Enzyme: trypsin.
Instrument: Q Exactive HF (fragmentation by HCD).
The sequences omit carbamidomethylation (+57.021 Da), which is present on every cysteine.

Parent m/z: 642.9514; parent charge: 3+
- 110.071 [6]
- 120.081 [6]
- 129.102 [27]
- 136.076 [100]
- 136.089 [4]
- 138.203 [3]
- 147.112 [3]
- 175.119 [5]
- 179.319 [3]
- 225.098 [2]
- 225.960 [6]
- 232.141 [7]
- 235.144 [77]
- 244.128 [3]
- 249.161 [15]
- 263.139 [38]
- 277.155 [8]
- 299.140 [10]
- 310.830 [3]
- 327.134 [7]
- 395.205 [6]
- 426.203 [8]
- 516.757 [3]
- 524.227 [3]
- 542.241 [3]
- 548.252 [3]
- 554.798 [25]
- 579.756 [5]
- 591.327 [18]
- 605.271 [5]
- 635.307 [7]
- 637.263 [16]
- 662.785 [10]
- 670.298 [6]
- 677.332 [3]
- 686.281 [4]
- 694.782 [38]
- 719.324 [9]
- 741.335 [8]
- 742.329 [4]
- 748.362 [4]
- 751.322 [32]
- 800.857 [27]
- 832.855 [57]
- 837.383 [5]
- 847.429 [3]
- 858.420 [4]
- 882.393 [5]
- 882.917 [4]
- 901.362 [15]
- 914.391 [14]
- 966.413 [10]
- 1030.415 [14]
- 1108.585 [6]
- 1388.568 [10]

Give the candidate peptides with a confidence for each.
VYYIDDKECAQM[Oxidation]YGR, 0.99

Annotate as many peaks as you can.
- 136.076: imm(Y)
- 175.119: y1
- 232.141: y2
- 235.144: a2
- 244.128: int DK
- 249.161: int YI-CO
- 263.139: b2
- 277.155: int YI
- 299.140: int YY-CO
- 327.134: int YY
- 395.205: y3
- 426.203: b3
- 524.227: y4-H2O
- 542.241: y4
- 579.756: y9^2
- 605.271: y10-CH4SO^2
- 637.263: y10^2
- 662.785: y11-CH4SO^2
- 670.298: y5
- 694.782: y11^2
- 719.324: y12-CH4SO^2
- 741.335: y6
- 751.322: y12^2
- 800.857: y13-CH4SO^2
- 832.855: y13^2
- 882.393: y14-CH4SO^2
- 901.362: y7
- 914.391: y14^2
- 966.413: y8-CH4SO
- 1030.415: y8
- 1388.568: y11

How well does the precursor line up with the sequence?
Since the calculated m/z is 642.9502, the error works out to +1.9 ppm.

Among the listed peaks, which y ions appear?
y1, y2, y3, y4, y5, y6, y7, y8, y9, y10, y11, y12, y13 and y14.

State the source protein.
unspecific monooxygenase (SMAX5B_011361, A0A2U9BMT0), residues 56 to 70 (not unique: other genes encoding it, 2).